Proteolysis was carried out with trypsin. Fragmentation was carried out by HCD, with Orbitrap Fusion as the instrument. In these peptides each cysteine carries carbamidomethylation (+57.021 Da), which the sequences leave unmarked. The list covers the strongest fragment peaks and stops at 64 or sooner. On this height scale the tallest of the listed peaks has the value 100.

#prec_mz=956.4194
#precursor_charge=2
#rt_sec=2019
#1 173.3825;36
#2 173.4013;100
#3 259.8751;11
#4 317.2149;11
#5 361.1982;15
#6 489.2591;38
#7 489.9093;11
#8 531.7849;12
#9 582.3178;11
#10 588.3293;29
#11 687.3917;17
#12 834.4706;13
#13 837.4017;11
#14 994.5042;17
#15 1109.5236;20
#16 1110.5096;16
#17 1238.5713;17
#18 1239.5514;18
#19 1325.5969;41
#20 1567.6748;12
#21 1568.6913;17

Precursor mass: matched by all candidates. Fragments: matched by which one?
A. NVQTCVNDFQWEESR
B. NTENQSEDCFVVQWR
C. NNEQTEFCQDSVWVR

B fits best. Matched b and y ions: 0 for A, 10 for B and 1 for C.

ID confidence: 0.99
Peak assignments: 361.20 -> y2+, 489.26 -> y3+, 588.33 -> y4+, 687.39 -> y5+, 834.47 -> y6+, 994.50 -> y7+, 1109.52 -> y8+, 1238.57 -> y9+, 1325.60 -> y10+, 1567.67 -> y12+, 1568.69 -> y12+ 13C